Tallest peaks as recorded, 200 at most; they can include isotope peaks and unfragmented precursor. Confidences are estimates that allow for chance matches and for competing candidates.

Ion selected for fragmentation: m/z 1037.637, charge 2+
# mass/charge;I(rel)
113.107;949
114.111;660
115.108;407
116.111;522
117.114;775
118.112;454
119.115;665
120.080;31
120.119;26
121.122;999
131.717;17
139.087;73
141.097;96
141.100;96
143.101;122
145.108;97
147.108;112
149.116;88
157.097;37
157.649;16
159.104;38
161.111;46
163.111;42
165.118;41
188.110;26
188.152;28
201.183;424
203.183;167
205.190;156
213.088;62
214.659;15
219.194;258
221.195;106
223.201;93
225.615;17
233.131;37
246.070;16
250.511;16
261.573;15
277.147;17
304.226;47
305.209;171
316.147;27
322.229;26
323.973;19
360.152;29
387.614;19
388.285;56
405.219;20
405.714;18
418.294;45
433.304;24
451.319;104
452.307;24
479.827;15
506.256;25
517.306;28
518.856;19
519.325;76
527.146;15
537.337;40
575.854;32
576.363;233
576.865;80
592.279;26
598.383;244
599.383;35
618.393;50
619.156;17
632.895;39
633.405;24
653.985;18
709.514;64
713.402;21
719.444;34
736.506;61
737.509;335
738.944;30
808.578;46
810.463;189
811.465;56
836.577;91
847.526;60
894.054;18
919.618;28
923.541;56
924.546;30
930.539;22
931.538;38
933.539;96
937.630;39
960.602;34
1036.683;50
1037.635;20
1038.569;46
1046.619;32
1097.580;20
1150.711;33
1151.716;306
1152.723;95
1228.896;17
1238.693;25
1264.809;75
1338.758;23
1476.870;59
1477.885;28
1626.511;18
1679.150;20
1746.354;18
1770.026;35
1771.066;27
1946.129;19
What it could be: {"[+304.2054]-K[+304.2054]VTVDLPDFK[+304.2054]": "firm"}
Formula: C75[13C]21H160N21[15N]3O25 | Backbone bonds with an ion: 8 of 9 | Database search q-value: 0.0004 | Species: Phaeodactylum tricornutum | Measured neutral mass: 2073.259 Da
Annotation:
m/z 113.107: reporter ion
m/z 114.111: reporter ion
m/z 115.108: reporter ion
m/z 116.111: reporter ion
m/z 117.114: reporter ion
m/z 118.112: reporter ion
m/z 119.115: reporter ion
m/z 120.119: reporter ion
m/z 121.122: reporter ion
m/z 305.209: intact tag
m/z 316.147: int(TVD)
m/z 360.152: int(PDF)
m/z 433.304: y1-18
m/z 451.319: y1
m/z 576.363: b5^2+
m/z 576.865: b5^2+ iso1
m/z 598.383: y2
m/z 599.383: y2 iso1
m/z 632.895: b6^2+
m/z 709.514: a1
m/z 713.402: y3
m/z 737.509: b1
m/z 738.944: b8^2+
m/z 808.578: a2
m/z 810.463: y4
m/z 811.465: y4 iso1
m/z 836.577: b2
m/z 919.618: b3-18
m/z 923.541: y5
m/z 924.546: y5 iso1
m/z 937.630: b3
m/z 1037.635: precursor^2+
m/z 1151.716: b5
m/z 1152.723: b5 iso1
m/z 1238.693: y8
m/z 1264.809: b6
m/z 1476.870: b8
m/z 1477.885: b8 iso1

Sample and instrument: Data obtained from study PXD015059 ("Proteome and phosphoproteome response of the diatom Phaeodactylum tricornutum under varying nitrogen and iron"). Sample origin: Phaeodactylum tricornutum. Protease used: trypsin. Instrument used: LTQ Orbitrap Velos.